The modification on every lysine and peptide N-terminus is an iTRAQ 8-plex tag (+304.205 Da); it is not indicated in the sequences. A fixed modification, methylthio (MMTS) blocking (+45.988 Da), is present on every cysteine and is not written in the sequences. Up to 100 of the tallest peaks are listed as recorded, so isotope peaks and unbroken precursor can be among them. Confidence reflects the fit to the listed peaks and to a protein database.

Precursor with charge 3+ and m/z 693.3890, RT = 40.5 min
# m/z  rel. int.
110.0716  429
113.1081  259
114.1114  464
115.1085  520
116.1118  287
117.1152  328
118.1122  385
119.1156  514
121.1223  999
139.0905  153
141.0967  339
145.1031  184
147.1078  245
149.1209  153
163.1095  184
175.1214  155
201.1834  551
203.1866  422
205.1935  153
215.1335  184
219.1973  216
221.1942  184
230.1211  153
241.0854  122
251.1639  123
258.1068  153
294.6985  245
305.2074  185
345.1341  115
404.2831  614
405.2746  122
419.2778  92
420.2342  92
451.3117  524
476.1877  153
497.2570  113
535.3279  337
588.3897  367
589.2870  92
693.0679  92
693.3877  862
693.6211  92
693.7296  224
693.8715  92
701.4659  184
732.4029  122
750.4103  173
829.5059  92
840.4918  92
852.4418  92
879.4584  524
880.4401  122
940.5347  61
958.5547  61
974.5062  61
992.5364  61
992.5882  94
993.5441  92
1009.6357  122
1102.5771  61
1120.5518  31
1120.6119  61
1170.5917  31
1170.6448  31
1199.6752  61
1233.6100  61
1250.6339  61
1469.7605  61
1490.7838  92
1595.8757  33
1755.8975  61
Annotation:
* 110.07 = imm. H
* 113.11 = tag reporter
* 114.11 = tag reporter
* 115.11 = tag reporter
* 116.11 = tag reporter
* 117.12 = tag reporter
* 118.11 = tag reporter
* 119.12 = tag reporter
* 121.12 = tag reporter
* 404.28 = b1
* 451.31 = y1
* 535.33 = b2
* 693.39 = prec+++
* 701.47 = y3
* 732.40 = b4-H2O
* 750.41 = b4
* 829.51 = y4
* 879.46 = b5
* 940.53 = y5-H2O
* 958.55 = y5
* 992.54 = b6
* 1102.58 = b7-H2O
* 1120.61 = b7
* 1490.78 = b10
Proposed peptide: VMSQEIQEQLHK [0.99]
Elemental formula: C76[13C]14H152N24[15N]2O27S
Theoretical neutral mass: 2077.1451 Da
Mass error: +0.0 ppm
Share of listed intensity explained: 54%
Bond coverage: 10 of 11
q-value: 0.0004
Organism: Homo sapiens

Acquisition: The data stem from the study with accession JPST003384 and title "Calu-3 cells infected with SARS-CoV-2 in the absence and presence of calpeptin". The sample was sourced from Homo sapiens. Sample conditions: strain: Calu-3; material: cells. The enzyme used for digestion was trypsin. Instrument of acquisition: TripleTOF 5600.